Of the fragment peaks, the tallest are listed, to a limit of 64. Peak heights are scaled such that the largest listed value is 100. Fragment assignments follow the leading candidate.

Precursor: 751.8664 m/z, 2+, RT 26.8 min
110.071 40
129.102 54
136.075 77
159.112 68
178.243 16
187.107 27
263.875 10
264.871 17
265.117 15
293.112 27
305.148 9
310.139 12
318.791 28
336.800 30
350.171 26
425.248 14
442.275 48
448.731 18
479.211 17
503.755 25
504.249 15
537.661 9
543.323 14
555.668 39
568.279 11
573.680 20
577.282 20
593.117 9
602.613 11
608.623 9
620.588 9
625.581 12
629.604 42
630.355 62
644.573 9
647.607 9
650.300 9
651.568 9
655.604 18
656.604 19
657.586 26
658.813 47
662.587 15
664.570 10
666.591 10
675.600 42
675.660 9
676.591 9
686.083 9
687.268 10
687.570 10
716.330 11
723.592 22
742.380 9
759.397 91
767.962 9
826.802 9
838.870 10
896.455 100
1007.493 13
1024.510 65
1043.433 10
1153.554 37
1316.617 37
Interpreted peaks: immonium H (110.071); immonium Y (136.075); a2 (159.112); b2 (187.107); int YE-CO (265.117); int YE (293.112); b3 (350.171); y4-NH3 (425.248); y4 (442.275); y8++ (448.731); b4 (479.211); y9-H2O++ (503.755); y9-NH3++ (504.249); y5 (543.323); y10-H2O++ (568.279); y10++ (577.282); y6 (630.355); y11-NH3++ (650.300); y11++ (658.813); y7 (759.397); y8 (896.455); y9-NH3 (1007.493); y9 (1024.510); b9-H2O (1043.433); y10 (1153.554); y11 (1316.617)
Peptide call: SVYEQHESTPLRG
Confidence: 99%
Molecular formula: C64H99N19O23; Calculated monoisotopic mass: 1501.7161 Da; Mass error: +1.4 ppm; Share of listed intensity explained: 60%; Cleavages seen: 8 of 12; From protein: Fibronectin (FN1, P02751); Residues: 1431-1443; Protein's organism: Homo sapiens; Observed mass: 1501.718 Da; Order taken from the database: S1-V2, P10-G13

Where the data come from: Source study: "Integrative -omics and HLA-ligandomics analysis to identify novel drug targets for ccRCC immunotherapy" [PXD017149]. Taxon: Homo sapiens. Sample details: material: tumor tissue; clinical group: clear cell renal cell carcinoma; extract: HLA class II peptides (Tü39 and L243 immunoprecipitation). Enzyme field: none; sample not digested. The spectra come from LTQ Orbitrap, and fragmentation was by HCD.